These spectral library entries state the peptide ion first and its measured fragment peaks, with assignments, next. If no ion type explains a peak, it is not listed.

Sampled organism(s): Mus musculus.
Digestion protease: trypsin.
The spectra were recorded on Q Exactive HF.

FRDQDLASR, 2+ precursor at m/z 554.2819
[84.0446]=14 = immonium Q-NH3
[86.0968]=88 = immonium L/I
[101.0712]=13 = immonium Q
[120.0811]=80 = immonium F
[158.0923]=19 = y1-NH3
[175.1192]=61 = y1
[245.1242]=22 = y2-NH3
[287.1500]=31 = b2-NH3
[304.1741]=11 = b2
[316.1621]=9 = y3-NH3
[333.1856]=16 = y3
[419.2057]=20 = b3
[446.2730]=93 = y4
[472.2341]=21 = y8-NH3^2
[545.2756]=31 = precursor-H2O^2
[545.7739]=40 = precursor-NH3^2
[662.2895]=100 = b5
[689.3580]=28 = y6
[775.3680]=13 = b6
[804.3883]=46 = y7
[829.3764]=8 = b7-NH3
[846.4147]=26 = b7
[933.4407]=16 = b8
[943.4488]=11 = y8-NH3
Chance of being right: 99%

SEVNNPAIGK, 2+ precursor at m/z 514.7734
[72.0814]=38 = immonium V
[84.0450]=7 = immonium E-H2O
[84.0812]=31 = immonium K-NH3
[86.0969]=100 = immonium L/I
[87.0557]=8 = immonium N
[102.0555]=9 = immonium E
[129.1025]=51 = y1-H2O
[130.0859]=10 = y1-NH3
[147.1129]=26 = y1
[189.0874]=47 = a2
[199.0687]=6 = b2-H2O
[204.1339]=35 = y2
[217.0818]=57 = b2
[283.1405]=5 = internal NPA
[317.2161]=9 = y3
[485.3077]=23 = y5
[713.3933]=21 = y7
[812.4614]=24 = y8
Chance of being right: 99%

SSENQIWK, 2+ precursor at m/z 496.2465
[84.0449]=14 = immonium E-H2O
[84.0812]=21 = immonium K-NH3
[86.0969]=100 = immonium L/I
[101.0716]=6 = immonium Q
[102.0554]=37 = immonium E
[129.1023]=32 = y1-H2O
[130.0860]=20 = y1-NH3
[147.0763]=36 = a2
[147.1128]=37 = y1
[157.0605]=6 = b2-H2O
[175.0713]=22 = b2
[286.1048]=4 = b3-H2O
[315.1818]=5 = y2-H2O
[316.1668]=5 = y2-NH3
[333.1920]=46 = y2
[354.1408]=8 = internal ENQ-H2O
[356.1923]=7 = internal NQI
[372.1508]=7 = internal ENQ
[446.2767]=6 = y3
[574.3297]=5 = y4
[688.3748]=20 = y5
[799.4030]=5 = y6-H2O
[817.4180]=16 = y6
Chance of being right: 99%